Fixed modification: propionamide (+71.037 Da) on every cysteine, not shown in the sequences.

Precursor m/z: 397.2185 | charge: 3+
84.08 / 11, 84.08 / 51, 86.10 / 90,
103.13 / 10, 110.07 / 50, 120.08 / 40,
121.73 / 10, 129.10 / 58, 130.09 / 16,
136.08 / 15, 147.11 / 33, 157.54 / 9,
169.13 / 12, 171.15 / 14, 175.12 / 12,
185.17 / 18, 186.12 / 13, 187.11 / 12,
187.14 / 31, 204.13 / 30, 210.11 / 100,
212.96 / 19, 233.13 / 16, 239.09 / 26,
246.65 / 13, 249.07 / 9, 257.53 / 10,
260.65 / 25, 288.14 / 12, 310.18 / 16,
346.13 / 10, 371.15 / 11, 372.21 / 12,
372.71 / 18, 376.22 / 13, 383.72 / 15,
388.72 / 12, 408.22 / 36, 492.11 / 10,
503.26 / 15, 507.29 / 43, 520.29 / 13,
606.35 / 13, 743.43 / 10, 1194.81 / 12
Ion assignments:
- 147.11: y1 +K
- 204.13: y2 +G
- 408.22: y4 +GF
- 507.29: y5 +V
- 606.35: y6 +V
- 743.43: y7 +H
- 372.21: y7²⁺
- 129.10: y1-H2O
- 130.09: y1-NH3
- 186.12: y2-H2O
- 187.11: y2-NH3
- 520.29: b5-CH4SO
- 233.13: a2
- 84.08: immonium K-NH3
- 86.10: immonium L/I
- 110.07: immonium H
- 120.08: immonium F
Potential peptides:
  M(+15.99)LSVHVVGFGK (prob. 99%)
Modified residues: oxidation on M1; Molecular formula: C54H88N14O14S; Mass error: +1.0 ppm; Backbone bonds with an ion: 6 of 10; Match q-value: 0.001; Protein match: Nardilysin (NRDC, A0A3Q1LY70); Organism: Bos taurus; Measured neutral mass: 1188.634 Da

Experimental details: Derived from Bos taurus. Conditions of this sample: strain: German Holstein; material: kidney cortex and medulla; medium: total mixed ration, 15% crude protein. Digestion: trypsin. Acquired on Q Exactive HF.